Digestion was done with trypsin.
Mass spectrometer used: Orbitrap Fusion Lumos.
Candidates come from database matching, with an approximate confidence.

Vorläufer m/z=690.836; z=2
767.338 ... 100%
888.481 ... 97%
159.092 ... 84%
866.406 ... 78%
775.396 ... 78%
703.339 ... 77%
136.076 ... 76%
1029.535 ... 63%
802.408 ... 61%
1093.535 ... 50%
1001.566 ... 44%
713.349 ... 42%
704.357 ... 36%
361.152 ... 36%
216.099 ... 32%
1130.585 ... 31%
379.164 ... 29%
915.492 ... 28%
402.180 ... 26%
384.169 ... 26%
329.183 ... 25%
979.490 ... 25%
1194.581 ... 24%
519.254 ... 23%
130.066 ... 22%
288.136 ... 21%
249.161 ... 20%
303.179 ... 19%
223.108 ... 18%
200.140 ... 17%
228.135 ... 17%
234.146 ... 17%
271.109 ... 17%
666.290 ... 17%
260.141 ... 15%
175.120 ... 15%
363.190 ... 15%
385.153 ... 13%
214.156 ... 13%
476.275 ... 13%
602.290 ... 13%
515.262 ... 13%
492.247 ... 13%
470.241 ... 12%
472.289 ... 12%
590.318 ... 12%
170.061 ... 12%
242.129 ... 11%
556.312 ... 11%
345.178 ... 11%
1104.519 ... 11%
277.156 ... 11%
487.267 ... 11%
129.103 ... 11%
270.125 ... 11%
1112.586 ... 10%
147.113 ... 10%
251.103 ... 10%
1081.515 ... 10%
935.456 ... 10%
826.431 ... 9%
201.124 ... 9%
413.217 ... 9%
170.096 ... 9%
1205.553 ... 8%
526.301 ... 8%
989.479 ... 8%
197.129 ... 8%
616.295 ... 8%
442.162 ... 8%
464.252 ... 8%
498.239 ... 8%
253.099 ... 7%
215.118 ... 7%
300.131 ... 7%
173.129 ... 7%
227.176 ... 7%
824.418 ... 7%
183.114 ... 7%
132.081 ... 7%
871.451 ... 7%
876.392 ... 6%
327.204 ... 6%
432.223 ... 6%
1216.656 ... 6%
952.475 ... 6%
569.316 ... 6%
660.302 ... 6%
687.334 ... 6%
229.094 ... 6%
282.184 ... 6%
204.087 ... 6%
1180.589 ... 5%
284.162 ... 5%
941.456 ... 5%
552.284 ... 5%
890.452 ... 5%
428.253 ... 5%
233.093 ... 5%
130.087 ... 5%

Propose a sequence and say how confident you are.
{"WTNLVTM[Oxidation]SEQR": "confident, 99%"}

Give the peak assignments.
mz,ion
767.34,y6
159.09,immonium W
866.41,y7
703.34,y6-CH4SO
1029.54,y9-CH4SO
802.41,y7-CH4SO
1093.54,y9
1130.59,y10-CH4SO
915.49,y8-CH4SO
402.18,b3
384.17,y6^2
329.18,internal TNL
979.49,y8
1194.58,y10
519.25,y4
288.14,b2
303.18,y2
666.29,y5
260.14,a2
175.12,y1
385.15,b3-NH3
602.29,y5-CH4SO
515.26,b4
487.27,a4
270.13,b2-H2O
498.24,b4-NH3
327.20,internal NLV
432.22,y3
428.25,internal TNLV
Another precursor seems to contribute: YSQILANNLESK, charge 2, m/z 690.36; its peaks: y1 147.11, y2 234.15, b2 251.10, y3 363.19, b3 379.16, y4 476.28, b4 492.25, y5 590.32, y6 704.36, y7 775.40, y8 888.48, y9 1001.57, y11 1216.66